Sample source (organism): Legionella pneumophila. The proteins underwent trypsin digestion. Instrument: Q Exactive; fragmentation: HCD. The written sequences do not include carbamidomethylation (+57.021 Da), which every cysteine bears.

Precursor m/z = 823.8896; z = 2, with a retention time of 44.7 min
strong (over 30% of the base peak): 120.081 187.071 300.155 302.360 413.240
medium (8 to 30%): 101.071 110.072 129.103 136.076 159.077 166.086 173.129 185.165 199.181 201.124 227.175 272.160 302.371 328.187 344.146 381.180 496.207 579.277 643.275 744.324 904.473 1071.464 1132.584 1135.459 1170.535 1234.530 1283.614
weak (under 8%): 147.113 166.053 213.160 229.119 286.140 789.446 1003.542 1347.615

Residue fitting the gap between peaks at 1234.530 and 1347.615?
A residue mass of 113.084, that of leucine or isoleucine (L/I), matches the observed gap of 113.085.

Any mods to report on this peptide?
Yes. Reportable: oxidation on M13.

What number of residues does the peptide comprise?
Number of residues: 14.

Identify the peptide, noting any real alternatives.
DAILVDEFTFDSM[Oxidation]K (99%)

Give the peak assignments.
147.11 (y1) | 381.18 (y3) | 496.21 (y4) | 643.28 (y5) | 744.32 (y6) | 1135.46 (y9) | 1234.53 (y10) | 1347.62 (y11) | 187.07 (b2) | 300.16 (b3) | 413.24 (b4) | 129.10 (y1-18) | 579.28 (y5-64) | 1071.46 (y9-64) | 1170.54 (y10-64) | 1283.61 (y11-64) | 159.08 (a2) | 272.16 (a3) | 185.17 (int(LV-28)) | 199.18 (int(IL-28)) | 213.16 (int(LV)) | 227.18 (int(IL)) | 328.19 (int(LVD)) | 344.15 (int(VDE)) | 120.08 (immonium F)